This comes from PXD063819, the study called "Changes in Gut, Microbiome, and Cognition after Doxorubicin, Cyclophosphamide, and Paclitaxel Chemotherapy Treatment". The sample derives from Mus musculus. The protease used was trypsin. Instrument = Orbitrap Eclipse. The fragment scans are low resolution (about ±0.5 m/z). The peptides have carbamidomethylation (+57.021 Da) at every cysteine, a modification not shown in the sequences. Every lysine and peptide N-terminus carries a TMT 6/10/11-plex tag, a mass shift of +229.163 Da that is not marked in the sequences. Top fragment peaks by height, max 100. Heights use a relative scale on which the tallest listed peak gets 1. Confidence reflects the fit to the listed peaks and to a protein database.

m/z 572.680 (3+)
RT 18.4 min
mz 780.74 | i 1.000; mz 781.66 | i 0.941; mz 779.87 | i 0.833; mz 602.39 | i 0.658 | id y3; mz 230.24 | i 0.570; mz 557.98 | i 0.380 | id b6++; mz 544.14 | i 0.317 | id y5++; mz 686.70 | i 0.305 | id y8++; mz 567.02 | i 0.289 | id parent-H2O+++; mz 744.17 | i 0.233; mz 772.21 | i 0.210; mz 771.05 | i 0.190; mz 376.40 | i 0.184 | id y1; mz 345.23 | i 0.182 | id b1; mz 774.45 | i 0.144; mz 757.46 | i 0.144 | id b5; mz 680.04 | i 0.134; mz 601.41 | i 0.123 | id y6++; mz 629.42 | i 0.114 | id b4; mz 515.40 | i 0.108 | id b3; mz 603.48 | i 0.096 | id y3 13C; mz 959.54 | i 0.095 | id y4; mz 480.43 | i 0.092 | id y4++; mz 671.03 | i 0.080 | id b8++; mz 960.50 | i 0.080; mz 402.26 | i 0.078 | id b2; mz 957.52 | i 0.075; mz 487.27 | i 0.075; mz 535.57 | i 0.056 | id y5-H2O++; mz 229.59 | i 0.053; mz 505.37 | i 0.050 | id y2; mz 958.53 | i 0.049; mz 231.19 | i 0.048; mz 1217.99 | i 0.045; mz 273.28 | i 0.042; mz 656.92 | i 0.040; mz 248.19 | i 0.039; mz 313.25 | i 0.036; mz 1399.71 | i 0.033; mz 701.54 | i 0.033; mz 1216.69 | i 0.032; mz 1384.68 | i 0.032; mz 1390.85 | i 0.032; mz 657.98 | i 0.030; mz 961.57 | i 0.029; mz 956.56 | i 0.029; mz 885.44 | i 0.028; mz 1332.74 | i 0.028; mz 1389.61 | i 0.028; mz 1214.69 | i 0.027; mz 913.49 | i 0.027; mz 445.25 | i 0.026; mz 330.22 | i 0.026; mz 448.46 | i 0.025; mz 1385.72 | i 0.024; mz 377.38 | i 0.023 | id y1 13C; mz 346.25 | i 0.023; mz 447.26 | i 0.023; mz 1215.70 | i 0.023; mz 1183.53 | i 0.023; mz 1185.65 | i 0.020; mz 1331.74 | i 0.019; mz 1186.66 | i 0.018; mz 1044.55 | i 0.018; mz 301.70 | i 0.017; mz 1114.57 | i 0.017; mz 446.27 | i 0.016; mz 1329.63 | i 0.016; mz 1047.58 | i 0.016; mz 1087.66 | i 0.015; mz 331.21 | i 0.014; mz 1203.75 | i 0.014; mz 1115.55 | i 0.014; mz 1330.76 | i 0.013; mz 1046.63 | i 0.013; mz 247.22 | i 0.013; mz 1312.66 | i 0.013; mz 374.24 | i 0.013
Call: DGLNQKPEK [0.99]
Modifications: only the fixed ones
Molecular formula: C67[13C]12H133N16[15N]3O22
Calculated mass: 1715.0186 Da
Matched intensity: 37%
Bond coverage: 8 of 8
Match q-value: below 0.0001
Residues the ladder does not order: none